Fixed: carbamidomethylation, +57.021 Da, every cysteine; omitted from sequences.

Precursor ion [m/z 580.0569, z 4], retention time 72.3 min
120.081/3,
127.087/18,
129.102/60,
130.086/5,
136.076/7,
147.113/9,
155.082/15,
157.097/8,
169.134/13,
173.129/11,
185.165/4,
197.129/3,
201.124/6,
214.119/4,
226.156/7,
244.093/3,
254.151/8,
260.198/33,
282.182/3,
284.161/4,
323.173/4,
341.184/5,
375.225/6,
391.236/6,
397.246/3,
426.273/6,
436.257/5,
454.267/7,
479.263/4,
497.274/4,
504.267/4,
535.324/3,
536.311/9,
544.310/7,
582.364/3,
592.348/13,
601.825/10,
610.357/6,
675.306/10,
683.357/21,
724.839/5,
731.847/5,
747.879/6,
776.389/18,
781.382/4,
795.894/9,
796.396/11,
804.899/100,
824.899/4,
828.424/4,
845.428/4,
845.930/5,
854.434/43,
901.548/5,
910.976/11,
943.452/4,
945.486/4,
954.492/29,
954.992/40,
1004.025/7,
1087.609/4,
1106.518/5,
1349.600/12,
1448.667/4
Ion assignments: 147.113 is y1 +K, 260.198 is y2 +L, 375.225 is y3 +D, 504.267 is y4 +E, 901.548 is y7 +RKI, 1087.609 is y9 +AD, 544.310 is y9^2+, 601.825 is y10^2+ +D, 683.357 is y11^2+ +Y, 747.879 is y12^2+ +E, 776.389 is y13^2+ +G, 804.899 is y14^2+ +G, 854.434 is y15^2+ +V, 910.976 is y16^2+ +L, 954.492 is y17^2+ +S, 1004.025 is y18^2+ +V, 157.097 is b2 +GV, 214.119 is b3 +G, 497.274 is b6 +PVS, 610.357 is b7 +L, 130.086 is y1-NH3, 795.894 is y14-H2O^2+, 845.428 is y15-H2O^2+, 945.486 is y17-H2O^2+, 479.263 is b6-H2O, 592.348 is b7-H2O, 129.102 is a2, 582.364 is a7, 127.087 is int. GP-CO, 155.082 is int. GP, 169.134 is int. PV-CO, 173.129 is int. SL-CO, 197.129 is int. PV, 201.124 is int. SL, 244.093 is int. GGE, 254.151 is int. VGP, 284.161 is int. PVS, 341.184 is int. GPVS, 397.246 is int. PVSL, 136.076 is Imm-Y, 796.396 is y14-H2O^2+ isotope, 845.930 is y15-H2O^2+ isotope, 954.992 is y17^2+ isotope
Likeliest peptide: GVGPVSLVGGEYDADRKIEDLK
How sure: 0.99
Measured neutral mass: 2316.198 Da; Order not fixed by the main ion series: G1-V2, A14-D15, R16-I18

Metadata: The sample was prepared from Lathyrus oleraceus. Sample conditions: material: chloroplast membrane fraction; extract: sucrose gradient membrane fraction, in-gel tryptic digest. Proteolysis was carried out with trypsin. Instrument: Orbitrap Eclipse.